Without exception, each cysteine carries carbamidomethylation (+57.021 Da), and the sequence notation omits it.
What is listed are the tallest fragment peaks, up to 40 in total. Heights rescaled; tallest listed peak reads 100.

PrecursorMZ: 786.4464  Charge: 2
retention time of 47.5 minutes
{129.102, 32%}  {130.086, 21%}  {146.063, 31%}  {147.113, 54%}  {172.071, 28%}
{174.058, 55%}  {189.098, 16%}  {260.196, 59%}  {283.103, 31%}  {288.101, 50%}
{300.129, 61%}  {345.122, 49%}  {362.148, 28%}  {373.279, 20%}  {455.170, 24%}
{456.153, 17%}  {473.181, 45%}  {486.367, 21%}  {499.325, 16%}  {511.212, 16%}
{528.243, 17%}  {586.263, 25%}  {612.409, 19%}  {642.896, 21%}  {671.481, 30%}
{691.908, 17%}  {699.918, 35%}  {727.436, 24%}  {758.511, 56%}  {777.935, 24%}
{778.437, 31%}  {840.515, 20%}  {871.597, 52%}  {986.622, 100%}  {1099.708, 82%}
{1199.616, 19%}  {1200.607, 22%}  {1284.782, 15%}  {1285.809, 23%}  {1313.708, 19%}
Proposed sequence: (+42.01)-MNGQLDLSGKLIIK 99%
Mods: acetylation on the N-terminus; Bond coverage: 12 of 13; From protein: Protein TFG (TFG, Q92734); Protein's organism: Homo sapiens
Peak labels:
{129.102, 32%}(y1-H2O)  {130.086, 21%}(y1-NH3)  {146.063, 31%}(a1)  {147.113, 54%}(y1)  {172.071, 28%}(NG internal)
{174.058, 55%}(b1)  {189.098, 16%}(?)  {260.196, 59%}(y2)  {283.103, 31%}(?)  {288.101, 50%}(b2)
{300.129, 61%}(NGQ internal)  {345.122, 49%}(b3)  {362.148, 28%}(?)  {373.279, 20%}(y3)  {455.170, 24%}(b4-H2O)
{456.153, 17%}(b4-NH3)  {473.181, 45%}(b4)  {486.367, 21%}(y4)  {499.325, 16%}(?)  {511.212, 16%}(?)
{528.243, 17%}(?)  {586.263, 25%}(b5)  {612.409, 19%}(?)  {642.896, 21%}(y12²⁺)  {671.481, 30%}(y6)
{691.908, 17%}(?)  {699.918, 35%}(y13²⁺)  {727.436, 24%}(?)  {758.511, 56%}(y7)  {777.935, 24%}(parent-NH3²⁺)
{778.437, 31%}(parent-NH3²⁺ iso1)  {840.515, 20%}(?)  {871.597, 52%}(y8)  {986.622, 100%}(y9)  {1099.708, 82%}(y10)
{1199.616, 19%}(b11)  {1200.607, 22%}(?)  {1284.782, 15%}(y12)  {1285.809, 23%}(?)  {1313.708, 19%}(?)

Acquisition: Biological source: Homo sapiens. Digest: trypsin. Fragmentation technique: HCD.